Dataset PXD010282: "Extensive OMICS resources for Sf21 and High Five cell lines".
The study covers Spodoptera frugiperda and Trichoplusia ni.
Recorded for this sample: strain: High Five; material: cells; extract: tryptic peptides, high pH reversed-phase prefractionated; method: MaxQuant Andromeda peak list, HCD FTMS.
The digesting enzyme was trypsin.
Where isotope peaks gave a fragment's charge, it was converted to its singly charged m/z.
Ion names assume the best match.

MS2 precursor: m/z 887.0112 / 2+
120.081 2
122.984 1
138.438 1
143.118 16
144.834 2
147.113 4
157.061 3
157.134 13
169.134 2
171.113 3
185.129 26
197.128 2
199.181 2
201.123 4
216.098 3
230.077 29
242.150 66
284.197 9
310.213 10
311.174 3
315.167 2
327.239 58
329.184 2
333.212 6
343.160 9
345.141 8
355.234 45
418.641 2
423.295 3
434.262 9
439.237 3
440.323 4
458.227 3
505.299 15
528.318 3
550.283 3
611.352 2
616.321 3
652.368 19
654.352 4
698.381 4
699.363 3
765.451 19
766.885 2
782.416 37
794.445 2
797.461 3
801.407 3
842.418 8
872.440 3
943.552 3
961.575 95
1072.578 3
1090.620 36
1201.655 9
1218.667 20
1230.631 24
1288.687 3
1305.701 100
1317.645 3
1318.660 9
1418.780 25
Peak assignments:
immonium F	120.081
internal-LG-CO	143.118
y1	147.113
a2	157.134
internal-PV-CO	169.134
internal-LG	171.113
b2	185.129
internal-PV	197.128
internal-IS	201.123
internal-SQ	216.098
b3	242.150
internal-LGI	284.197
internal-PVL	310.213
internal-ISQ-H2O	311.174
a4	327.239
internal-ISQ	329.184
y3	333.212
internal-SQE	345.141
b4	355.234
y4	434.262
internal-ISQE	458.227
y5	505.299
internal-PVLFA	528.318
y6	652.368
y7	765.451
b8-H2O	794.445
y9	961.575
y10	1090.620
y11-NH3	1201.655
y11	1218.667
y12-NH3	1288.687
y12	1305.701
y13	1418.780
Matches:
  ALGIISQEPVLFATSVK	0.99
Modified residues: none; Elemental formula: C82H137N19O24; Calculated mass: 1772.0084 Da; Error: -0.3 ppm; Matched intensity: 78%; Backbone bonds with an ion: 13 of 16; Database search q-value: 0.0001; Protein match: Mitochondrial potassium channel ATP-binding subunit (LOC113505303, A0A7E5WT18); Position in protein: 527-543; Measured neutral mass: 1772.008 Da; Residues the ladder does not order: A1-L2, P9-V10, S15-V16